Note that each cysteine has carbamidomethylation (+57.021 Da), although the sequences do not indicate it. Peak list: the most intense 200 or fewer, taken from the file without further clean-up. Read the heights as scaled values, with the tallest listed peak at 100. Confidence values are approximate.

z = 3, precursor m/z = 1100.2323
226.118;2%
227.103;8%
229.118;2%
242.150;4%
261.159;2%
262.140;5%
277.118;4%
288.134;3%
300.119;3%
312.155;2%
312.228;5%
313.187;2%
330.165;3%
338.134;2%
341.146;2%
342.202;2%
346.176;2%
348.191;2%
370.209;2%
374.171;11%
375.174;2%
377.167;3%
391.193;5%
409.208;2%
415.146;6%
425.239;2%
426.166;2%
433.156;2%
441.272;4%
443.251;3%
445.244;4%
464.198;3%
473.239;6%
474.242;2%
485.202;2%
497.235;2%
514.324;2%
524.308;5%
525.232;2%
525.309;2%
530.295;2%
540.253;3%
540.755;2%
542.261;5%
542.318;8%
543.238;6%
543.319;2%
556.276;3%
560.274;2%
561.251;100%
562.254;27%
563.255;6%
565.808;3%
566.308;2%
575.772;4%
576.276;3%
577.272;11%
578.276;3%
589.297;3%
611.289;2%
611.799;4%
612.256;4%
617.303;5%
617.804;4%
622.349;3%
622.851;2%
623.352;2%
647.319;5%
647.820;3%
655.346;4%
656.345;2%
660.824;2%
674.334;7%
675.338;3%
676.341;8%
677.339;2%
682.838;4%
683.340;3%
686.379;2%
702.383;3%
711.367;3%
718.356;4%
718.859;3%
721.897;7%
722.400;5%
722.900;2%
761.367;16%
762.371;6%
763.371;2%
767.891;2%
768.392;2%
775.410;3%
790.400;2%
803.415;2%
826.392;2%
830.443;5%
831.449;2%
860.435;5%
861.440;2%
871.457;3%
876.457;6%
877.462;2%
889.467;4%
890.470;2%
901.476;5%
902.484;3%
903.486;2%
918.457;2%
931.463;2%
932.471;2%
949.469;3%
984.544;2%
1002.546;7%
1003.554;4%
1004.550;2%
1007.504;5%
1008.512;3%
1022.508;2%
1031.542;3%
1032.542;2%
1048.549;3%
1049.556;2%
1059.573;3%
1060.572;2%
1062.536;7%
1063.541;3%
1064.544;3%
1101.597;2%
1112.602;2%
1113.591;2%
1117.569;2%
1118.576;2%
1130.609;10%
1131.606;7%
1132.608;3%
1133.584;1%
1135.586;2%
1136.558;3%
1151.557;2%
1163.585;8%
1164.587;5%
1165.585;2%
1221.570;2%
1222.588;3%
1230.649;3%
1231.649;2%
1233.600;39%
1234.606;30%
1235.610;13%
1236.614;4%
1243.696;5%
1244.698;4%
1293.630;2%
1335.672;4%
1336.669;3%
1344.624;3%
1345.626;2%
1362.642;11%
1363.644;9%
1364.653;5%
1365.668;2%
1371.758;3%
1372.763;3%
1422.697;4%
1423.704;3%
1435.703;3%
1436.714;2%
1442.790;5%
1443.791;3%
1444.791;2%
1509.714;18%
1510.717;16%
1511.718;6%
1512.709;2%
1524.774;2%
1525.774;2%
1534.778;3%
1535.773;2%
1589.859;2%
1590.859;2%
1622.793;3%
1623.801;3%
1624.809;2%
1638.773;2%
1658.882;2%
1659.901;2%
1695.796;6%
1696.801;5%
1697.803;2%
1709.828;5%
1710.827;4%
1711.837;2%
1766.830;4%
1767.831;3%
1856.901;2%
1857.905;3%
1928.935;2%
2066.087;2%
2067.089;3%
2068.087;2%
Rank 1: VLVETPSYLGALQAFSLFEPEFVSIPSDDK, 0.99
Molecular formula: C154H232N32O48
Monoisotopic mass: 3297.6697 Da
Cleavages seen: 23 of 29
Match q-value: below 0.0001
Species: Cupriavidus necator
Residues whose order the peaks leave open: V1-V3, P6-Y8, P20-E21, D29-K30
Explained peaks:
* 227.103 = int EP
* 229.118 = int VE
* 242.150 = int LQ
* 261.159 = int LF
* 262.140 = y2
* 277.118 = int FE
* 300.119 = int PSD
* 312.155 = int VET-H2O
* 312.228 = b3
* 313.187 = int ALQ
* 330.165 = int VET
* 342.202 = int LVE
* 348.191 = int FSL
* 370.209 = int GALQ
* 374.171 = int FEP
* 375.174 = int FEP iso1
* 377.167 = y3
* 415.146 = int PSDD
* 441.272 = b4
* 443.251 = int LVET
* 464.198 = y4
* 473.239 = int PEFV
* 474.242 = int PEFV iso1
* 514.324 = a5
* 524.308 = b5-H2O
* 525.309 = b5-H2O iso1
* 542.318 = b5
* 543.238 = y5-H2O
* 543.319 = b5 iso1
* 560.274 = int PEFVS
* 561.251 = y5
* 562.254 = y5 iso1
* 563.255 = y5 iso2
* 589.297 = int PSYLGA
* 617.303 = y11^2+
* 617.804 = y11^2+ iso1
* 674.334 = y6
* 675.338 = y6 iso1
* 761.367 = y7
* 762.371 = y7 iso1
* 763.371 = y7 iso2
* 860.435 = y8
* 861.440 = y8 iso1
* 871.457 = b8-H2O
* 889.467 = b8
* 890.470 = b8 iso1
* 984.544 = b9-H2O
* 1002.546 = b9
* 1003.554 = b9 iso1
* 1004.550 = b9 iso2
* 1007.504 = y9
* 1008.512 = y9 iso1
* 1059.573 = b10
* 1060.572 = b10 iso1
* 1112.602 = b11-H2O
* 1130.609 = b11
* 1131.606 = b11 iso1
* 1132.608 = b11 iso2
* 1233.600 = y11
* 1234.606 = y11 iso1
* 1235.610 = y11 iso2
* 1236.614 = y11 iso3
* 1243.696 = b12
* 1244.698 = b12 iso1
* 1344.624 = y12-H2O
* 1345.626 = y12-H2O iso1
* 1362.642 = y12
* 1363.644 = y12 iso1
* 1364.653 = y12 iso2
* 1365.668 = y12 iso3
* 1371.758 = b13
* 1372.763 = b13 iso1
* 1442.790 = b14
* 1443.791 = b14 iso1
* 1444.791 = b14 iso2
* 1509.714 = y13
* 1510.717 = y13 iso1
* 1511.718 = y13 iso2
* 1512.709 = y13 iso3
* 1589.859 = b15
* 1590.859 = b15 iso1
* 1622.793 = y14
* 1623.801 = y14 iso1
* 1624.809 = y14 iso2
* 1658.882 = b16-H2O
* 1709.828 = y15
* 1710.827 = y15 iso1
* 1711.837 = y15 iso2
* 1856.901 = y16
* 1857.905 = y16 iso1
* 2066.087 = b19
* 2067.089 = b19 iso1
* 2068.087 = b19 iso2
Looks chimeric with: ITPQDGVDPVEAAAAVAGESSTATWTVVWTDR (3+, m/z 1100.87): y3 391.193, y4 577.272, y5 676.341, b7 711.367, y6 775.410, b8 826.392, y7 876.457, b10 1022.508, y8 1062.536, b11 1151.557, y9 1163.585, b12 1222.588, b13 1293.630, y11 1335.672, y12 1422.697, b15 1435.703, b16 1534.778, y14 1638.773, y15 1695.796, y16 1766.830

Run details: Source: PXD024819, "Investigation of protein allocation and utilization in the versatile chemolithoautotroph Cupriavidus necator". Sample: Cupriavidus necator H16. Sample conditions: strain: H16 (DSM 428); genome: GCA_000009285.2; material: whole cells; setting: chemostat steady state; medium: minimal medium, ammonium limitation (fructose carbon source); dilution rate: 0.25 per hour. Proteolysis: trypsin. How were the spectra acquired? On Q Exactive HF, using HCD.